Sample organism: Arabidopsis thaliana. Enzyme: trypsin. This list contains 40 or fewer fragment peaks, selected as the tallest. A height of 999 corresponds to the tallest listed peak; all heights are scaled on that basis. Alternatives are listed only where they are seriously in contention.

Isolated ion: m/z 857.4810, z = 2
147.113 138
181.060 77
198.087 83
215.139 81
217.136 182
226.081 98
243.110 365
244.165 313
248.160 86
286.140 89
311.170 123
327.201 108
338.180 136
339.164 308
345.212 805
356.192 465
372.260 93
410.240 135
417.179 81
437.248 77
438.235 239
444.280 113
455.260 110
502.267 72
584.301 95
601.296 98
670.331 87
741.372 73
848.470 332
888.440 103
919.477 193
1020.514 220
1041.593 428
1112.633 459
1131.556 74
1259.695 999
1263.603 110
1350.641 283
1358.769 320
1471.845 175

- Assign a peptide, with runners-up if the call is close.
  QNLVFAGQELELKPK
Estimated confidence: 0.99

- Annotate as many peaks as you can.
  147.113 y1, 226.081 b2-NH3, 243.110 b2, 244.165 y2, 327.201 NLV internal, 338.180 b3-H2O, 339.164 b3-NH3, 356.192 b3, 372.260 y3, 437.248 b4-H2O, 438.235 b4-NH3, 455.260 b4, 848.470 parent-H2O(2+), 1041.593 y9, 1112.633 y10, 1259.695 y11, 1358.769 y12, 1471.845 y13

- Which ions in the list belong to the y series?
  y1, y2, y3, y9, y10, y11, y12 and y13.

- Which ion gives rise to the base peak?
  m/z 1259.695 is y11: the last 11 residues (FAGQELELKPK), charge 1+.

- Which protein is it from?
  La protein 1 (LA1, Q93ZV7), residues 177 to 191.

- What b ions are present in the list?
  b2, b3 and b4.